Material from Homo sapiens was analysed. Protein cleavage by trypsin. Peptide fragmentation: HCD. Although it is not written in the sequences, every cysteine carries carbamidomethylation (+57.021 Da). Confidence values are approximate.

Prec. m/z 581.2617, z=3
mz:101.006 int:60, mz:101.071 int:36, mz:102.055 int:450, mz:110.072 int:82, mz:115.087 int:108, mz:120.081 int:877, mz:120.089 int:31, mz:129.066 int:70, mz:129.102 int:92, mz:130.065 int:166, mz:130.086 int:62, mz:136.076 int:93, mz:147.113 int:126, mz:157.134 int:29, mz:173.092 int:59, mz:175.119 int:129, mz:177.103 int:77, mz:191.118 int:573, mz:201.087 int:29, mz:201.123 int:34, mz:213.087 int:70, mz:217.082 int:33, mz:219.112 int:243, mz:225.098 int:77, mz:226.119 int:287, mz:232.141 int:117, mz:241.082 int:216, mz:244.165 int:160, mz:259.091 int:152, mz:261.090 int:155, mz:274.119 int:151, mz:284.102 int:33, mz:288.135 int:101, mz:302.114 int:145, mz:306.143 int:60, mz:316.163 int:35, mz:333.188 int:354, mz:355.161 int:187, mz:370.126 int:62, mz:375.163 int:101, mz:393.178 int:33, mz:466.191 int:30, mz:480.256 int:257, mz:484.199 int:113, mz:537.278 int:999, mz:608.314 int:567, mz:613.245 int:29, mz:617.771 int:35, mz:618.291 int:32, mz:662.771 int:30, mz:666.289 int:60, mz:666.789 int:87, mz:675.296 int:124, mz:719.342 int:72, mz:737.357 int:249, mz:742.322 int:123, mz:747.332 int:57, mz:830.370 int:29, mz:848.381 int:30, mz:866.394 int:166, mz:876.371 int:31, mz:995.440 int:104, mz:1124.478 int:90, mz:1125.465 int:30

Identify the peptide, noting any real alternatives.
AFSSPQEEEEAGFTGR [99%]

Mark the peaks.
{"175.119": "y1", "232.141": "y2", "333.188": "y3", "480.256": "y4", "537.278": "y5", "608.314": "y6", "737.357": "y7", "866.394": "y8", "995.440": "y9", "1124.478": "y10", "675.296": "y12 2+", "219.112": "b2", "306.143": "b3", "393.178": "b4", "618.291": "b6", "747.332": "b7", "876.371": "b8", "316.163": "y3-NH3", "719.342": "y7-H2O", "848.381": "y8-H2O", "617.771": "y11-H2O 2+", "666.289": "y12-H2O 2+", "666.789": "y12-NH3 2+", "288.135": "b3-H2O", "375.163": "b4-H2O", "191.118": "a2", "129.066": "int AG", "173.092": "int EA-CO", "201.087": "int EA", "226.119": "int PQ", "241.082": "int EE-H2O", "259.091": "int EE", "355.161": "int PQE", "613.245": "int PQEEE", "101.071": "Imm-Q", "102.055": "Imm-E", "120.081": "Imm-F"}

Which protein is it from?
Elongin-A (ELOA, Q14241), residues 513 to 528.

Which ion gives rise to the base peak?
That peak, m/z 537.278, is y5: the last 5 residues (GFTGR), charge 1+.